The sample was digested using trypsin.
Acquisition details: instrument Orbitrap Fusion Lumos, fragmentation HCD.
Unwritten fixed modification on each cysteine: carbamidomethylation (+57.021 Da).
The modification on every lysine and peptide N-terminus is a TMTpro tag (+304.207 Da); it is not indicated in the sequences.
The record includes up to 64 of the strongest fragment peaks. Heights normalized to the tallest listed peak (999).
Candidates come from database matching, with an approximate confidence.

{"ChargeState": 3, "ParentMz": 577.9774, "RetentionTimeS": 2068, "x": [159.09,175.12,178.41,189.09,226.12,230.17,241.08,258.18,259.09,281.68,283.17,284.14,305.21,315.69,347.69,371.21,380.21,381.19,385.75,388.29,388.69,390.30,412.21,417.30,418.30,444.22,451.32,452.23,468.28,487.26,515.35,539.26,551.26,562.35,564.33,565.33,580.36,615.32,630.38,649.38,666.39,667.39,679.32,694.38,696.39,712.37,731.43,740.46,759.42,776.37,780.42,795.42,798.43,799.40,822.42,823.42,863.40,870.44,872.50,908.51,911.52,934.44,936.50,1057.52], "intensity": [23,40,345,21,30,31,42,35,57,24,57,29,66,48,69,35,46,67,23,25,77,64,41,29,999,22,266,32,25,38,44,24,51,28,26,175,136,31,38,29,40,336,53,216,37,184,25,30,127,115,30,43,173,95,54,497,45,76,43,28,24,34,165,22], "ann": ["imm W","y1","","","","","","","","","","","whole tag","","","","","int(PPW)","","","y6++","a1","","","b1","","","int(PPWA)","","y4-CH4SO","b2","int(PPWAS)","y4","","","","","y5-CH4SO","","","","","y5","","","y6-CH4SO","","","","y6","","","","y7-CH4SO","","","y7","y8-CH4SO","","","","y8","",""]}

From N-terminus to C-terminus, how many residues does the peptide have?
Peptide length = 12 residues.

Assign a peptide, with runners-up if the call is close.
LPPWASPQTM(+15.99)QR
Confidence: firm, 99%
Likely also present: LM(+15.99)EEIMSEK/3 at m/z 578.65, with y1 451.32, b2 565.33, y2 580.36, y3 667.39, b3 694.38, y4 798.43, b4 823.42, y5 911.52, b5 936.50